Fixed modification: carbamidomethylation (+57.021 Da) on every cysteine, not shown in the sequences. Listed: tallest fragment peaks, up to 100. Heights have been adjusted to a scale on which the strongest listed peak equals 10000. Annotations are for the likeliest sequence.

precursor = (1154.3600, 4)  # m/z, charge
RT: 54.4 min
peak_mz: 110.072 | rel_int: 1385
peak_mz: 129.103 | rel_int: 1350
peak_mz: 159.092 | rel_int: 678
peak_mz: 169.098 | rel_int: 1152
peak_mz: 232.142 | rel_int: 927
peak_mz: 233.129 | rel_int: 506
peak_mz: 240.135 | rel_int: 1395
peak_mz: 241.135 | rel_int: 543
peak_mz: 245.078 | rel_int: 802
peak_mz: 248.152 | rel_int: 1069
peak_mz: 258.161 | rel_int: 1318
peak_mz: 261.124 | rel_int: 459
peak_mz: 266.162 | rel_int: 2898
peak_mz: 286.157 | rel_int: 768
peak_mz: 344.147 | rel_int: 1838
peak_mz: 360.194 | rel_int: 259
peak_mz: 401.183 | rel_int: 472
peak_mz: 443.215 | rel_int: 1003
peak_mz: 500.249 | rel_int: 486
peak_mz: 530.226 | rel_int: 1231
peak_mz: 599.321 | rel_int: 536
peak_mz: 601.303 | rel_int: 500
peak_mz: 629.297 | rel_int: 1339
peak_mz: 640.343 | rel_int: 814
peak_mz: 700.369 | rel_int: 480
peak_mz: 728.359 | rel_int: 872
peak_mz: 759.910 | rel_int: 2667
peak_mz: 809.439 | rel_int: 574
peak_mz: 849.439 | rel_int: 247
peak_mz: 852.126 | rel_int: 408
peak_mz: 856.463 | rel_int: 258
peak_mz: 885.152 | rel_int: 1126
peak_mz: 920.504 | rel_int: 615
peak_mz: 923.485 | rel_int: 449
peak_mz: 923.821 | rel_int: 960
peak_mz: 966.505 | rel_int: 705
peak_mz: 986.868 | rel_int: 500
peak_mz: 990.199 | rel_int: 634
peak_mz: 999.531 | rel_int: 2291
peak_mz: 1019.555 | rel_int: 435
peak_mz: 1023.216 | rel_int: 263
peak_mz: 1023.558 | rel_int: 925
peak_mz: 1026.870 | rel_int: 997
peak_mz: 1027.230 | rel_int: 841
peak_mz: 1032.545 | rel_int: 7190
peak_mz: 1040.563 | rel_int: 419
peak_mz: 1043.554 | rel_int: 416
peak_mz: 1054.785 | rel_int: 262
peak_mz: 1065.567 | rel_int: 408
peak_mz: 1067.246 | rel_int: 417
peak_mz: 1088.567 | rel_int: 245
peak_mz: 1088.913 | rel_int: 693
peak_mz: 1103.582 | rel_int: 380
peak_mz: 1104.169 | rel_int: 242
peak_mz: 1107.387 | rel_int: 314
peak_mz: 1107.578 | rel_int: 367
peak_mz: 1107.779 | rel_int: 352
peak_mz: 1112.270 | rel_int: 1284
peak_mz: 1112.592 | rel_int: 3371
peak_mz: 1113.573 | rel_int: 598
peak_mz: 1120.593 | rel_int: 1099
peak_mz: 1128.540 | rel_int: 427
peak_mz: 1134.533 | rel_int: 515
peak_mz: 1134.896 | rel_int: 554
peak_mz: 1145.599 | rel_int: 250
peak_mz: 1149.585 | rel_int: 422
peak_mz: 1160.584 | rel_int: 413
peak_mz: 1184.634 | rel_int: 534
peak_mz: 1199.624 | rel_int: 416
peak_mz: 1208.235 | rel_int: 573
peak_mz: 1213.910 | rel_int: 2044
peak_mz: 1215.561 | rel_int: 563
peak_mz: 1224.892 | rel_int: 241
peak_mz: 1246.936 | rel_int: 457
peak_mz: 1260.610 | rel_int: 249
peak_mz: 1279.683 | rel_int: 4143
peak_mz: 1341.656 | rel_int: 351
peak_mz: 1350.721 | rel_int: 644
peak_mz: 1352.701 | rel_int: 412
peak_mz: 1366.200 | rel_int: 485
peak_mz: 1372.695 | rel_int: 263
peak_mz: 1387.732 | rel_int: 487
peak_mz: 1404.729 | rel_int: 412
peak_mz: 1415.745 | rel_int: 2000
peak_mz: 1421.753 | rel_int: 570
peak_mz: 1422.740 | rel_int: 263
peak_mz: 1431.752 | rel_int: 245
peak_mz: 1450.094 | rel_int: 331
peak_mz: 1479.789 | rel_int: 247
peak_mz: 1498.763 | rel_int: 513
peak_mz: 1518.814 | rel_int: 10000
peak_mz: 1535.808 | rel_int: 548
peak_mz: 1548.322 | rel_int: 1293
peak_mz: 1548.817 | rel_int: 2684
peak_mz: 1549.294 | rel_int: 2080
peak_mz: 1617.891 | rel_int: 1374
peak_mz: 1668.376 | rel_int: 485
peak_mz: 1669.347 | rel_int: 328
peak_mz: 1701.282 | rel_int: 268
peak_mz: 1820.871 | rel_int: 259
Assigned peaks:
y14	1518.814
b26(3+)	1032.545
y11	1279.683
b2	266.162
b26(2+)+i	1548.817
y14(2+)	759.910
b25(3+)	999.531
internal-VDE	344.147
internal-PAA	240.135
Imm-H	110.072
y15	1617.891
y1-18	129.103
internal-WV-28	258.161
b26(2+)	1548.322
b29(3+)	1112.270
internal-WVDE	530.226
internal-PA	169.098
b22(3+)	885.152
b19(2+)	1120.593
b2-18	248.152
internal-VDEV	443.215
y11(2+)	640.343
internal-DE	245.078
internal-WV	286.157
b24(3+)	966.505
Imm-W	159.092
y12	1350.721
y8	920.504
y15(2+)	809.439
y13	1421.753
b6-17	599.321
b20(2+)	1184.634
b25(2+)	1498.763
internal-PY-28	233.129
internal-PAAPY	500.249
internal-WVD	401.183
internal-PY	261.124
y17(2+)	923.485
y9	1019.555
p-18(4+)	1149.585
y13-17	1404.729
b21(3+)	852.126
b10-18	1103.582
y38(3+)	1450.094
internal-PYV	360.194
b14(2+)	849.439
b28(3+)	1088.567
Peptide matches:
#1 HKGPPVFTQEERYKMVQAIKWVDEVVPAAPYVTTLETLDK via the M+1 peak (90%)
PTMs: none; Formula: C212H330N52O61S; Theoretical neutral mass: 4612.4040 Da; Intensity explained: 65%; Source protein: Ethanolamine-phosphate cytidylyltransferase (PCYT2, Q99447)

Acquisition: Sampled organism(s): Homo sapiens. Proteins were subjected to digestion with trypsin. Peptides were fragmented with HCD.